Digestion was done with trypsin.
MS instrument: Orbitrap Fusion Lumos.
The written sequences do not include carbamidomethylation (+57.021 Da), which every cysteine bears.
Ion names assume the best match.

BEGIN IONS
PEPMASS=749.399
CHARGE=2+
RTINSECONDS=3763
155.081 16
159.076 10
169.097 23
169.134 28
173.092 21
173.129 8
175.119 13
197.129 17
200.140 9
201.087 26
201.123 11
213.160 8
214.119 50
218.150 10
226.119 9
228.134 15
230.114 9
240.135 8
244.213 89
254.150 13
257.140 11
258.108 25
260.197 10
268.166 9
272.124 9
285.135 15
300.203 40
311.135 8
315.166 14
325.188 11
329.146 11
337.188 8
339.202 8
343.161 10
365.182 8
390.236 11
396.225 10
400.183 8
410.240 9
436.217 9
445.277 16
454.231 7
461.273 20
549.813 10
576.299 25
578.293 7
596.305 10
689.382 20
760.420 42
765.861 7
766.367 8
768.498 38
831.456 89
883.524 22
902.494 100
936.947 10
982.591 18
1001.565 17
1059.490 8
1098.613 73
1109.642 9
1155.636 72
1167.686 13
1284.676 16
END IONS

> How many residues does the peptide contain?
Residue count: 17.

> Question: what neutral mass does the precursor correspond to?
The m/z less the proton mass (1.00728), all multiplied by 2, is 1496.783 Da.

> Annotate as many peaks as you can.
390.24 → y4
461.27 → y5 +A
576.30 → y6 +D
689.38 → y7 +I
760.42 → y8 +A
831.46 → y9 +A
902.49 → y10 +A
1001.57 → y11 +V
1098.61 → y12 +P
549.81 → y12^2
1155.64 → y13 +G
1284.68 → y14 +E
214.12 → b3 +AAA
343.16 → b4 +E
400.18 → b5 +G
596.31 → b7 +PV
578.29 → b7-18
315.17 → a4
155.08 → int GP
159.08 → int AS
169.13 → int PV-28
173.09 → int AE-28
197.13 → int PV
201.09 → int AE
254.15 → int GPV
258.11 → int AEG
268.17 → int PVA
272.12 → int AAE
325.19 → int GPVA
329.15 → int AAEG
339.20 → int PVAA
410.24 → int PVAAA

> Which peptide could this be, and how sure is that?
AAAEGPVAAAIDASGVK [99%]

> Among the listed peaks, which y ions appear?
y4, y5, y6, y7, y8, y9, y10, y11, y12, y13 and y14.

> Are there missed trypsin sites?
No.

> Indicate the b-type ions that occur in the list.
b3, b4, b5 and b7.